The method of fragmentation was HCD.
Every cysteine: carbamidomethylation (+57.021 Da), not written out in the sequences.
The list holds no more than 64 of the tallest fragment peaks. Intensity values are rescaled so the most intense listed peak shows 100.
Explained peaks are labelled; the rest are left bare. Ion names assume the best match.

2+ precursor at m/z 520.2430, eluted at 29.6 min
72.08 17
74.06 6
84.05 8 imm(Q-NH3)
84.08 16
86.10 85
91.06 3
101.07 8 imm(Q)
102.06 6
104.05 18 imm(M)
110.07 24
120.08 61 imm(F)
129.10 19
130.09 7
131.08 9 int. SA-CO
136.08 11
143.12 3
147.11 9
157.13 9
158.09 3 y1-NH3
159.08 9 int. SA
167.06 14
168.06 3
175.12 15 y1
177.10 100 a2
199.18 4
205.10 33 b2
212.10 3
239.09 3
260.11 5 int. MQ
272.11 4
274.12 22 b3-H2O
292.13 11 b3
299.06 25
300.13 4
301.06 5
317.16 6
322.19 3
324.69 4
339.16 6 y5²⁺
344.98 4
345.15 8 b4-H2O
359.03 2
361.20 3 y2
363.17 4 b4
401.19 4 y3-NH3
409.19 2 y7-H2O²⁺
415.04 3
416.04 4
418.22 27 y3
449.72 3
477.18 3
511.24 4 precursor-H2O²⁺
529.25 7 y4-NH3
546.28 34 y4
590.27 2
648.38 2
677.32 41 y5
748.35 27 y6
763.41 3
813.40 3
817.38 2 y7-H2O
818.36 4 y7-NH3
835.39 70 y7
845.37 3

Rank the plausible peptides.
GFSAMQGWR
Confidence in the match: 0.99

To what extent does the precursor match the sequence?
Error in ppm: +0.9 (calculated m/z 520.2425).

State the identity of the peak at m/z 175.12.
The peak at m/z 175.12 is assigned to y1, which represents the last residue (R), charge 1+.